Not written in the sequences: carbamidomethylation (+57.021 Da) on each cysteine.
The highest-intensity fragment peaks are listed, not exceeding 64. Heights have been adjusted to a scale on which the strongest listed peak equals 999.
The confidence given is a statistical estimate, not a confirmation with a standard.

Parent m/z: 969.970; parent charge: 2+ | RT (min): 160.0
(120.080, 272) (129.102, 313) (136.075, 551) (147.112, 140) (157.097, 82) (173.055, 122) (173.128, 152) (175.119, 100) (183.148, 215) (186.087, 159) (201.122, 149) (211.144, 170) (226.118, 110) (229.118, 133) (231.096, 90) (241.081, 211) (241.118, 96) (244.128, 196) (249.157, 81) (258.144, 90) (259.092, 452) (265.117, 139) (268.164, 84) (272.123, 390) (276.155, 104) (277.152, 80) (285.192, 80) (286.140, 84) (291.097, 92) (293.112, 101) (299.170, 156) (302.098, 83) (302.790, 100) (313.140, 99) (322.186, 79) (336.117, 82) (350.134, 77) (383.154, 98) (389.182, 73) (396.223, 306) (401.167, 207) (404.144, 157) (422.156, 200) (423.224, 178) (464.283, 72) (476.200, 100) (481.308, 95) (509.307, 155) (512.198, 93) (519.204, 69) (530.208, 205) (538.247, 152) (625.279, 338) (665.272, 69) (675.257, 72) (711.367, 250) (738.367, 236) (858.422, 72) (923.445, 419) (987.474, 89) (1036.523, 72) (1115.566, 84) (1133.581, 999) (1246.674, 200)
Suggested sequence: N(+0.98)GVEEYLPIGQLSDFEK (confidence 99%)
PTMs: deamidation on N1
Theoretical neutral mass: 1937.9258 Da
Protein match: Malate dehydrogenase (mdh, B4F2A1)
Identified fragments: {"y1": 147.112, "y2": 276.155, "y3": 423.224, "y4": 538.247, "y5": 625.279, "y6": 738.367, "y8": 923.445, "y9": 1036.523, "y10": 1133.581, "y11": 1246.674, "b2": 173.055, "b3": 272.123, "b4": 401.167, "b5": 530.208, "y1-H2O": 129.102, "y2-H2O": 258.144, "y10-H2O": 1115.566, "b4-H2O": 383.154, "b5-H2O": 512.198, "b6-H2O": 675.257, "a3": 244.128, "int. GV": 157.097, "int. LS-CO": 173.128, "int. LP-CO": 183.148, "int. GQ": 186.087, "int. LS": 201.122, "int. LP": 211.144, "int. VE": 229.118, "int. EE-CO": 231.096, "int. EE-H2O": 241.081, "int. YL-CO": 249.157, "int. EE": 259.092, "int. EY-CO": 265.117, "int. PIG": 268.164, "int. YL": 277.152, "int. GVE": 286.140, "int. EY": 293.112, "int. IGQ": 299.170, "int. SDF": 350.134, "int. PIGQ": 396.223, "int. EEY-H2O": 404.144, "int. EEY": 422.156, "int. PIGQL": 509.307, "immonium F": 120.080, "immonium Y": 136.075}

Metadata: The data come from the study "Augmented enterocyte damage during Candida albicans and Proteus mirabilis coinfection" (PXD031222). The study covers Candida albicans and Proteus mirabilis HI4320. Conditions of this sample: strain: HI4320; medium: KBM cell culture medium; treatment: none (unconditioned medium); time: 5 h. Protein cleavage by trypsin. Data acquired on Q Exactive HF.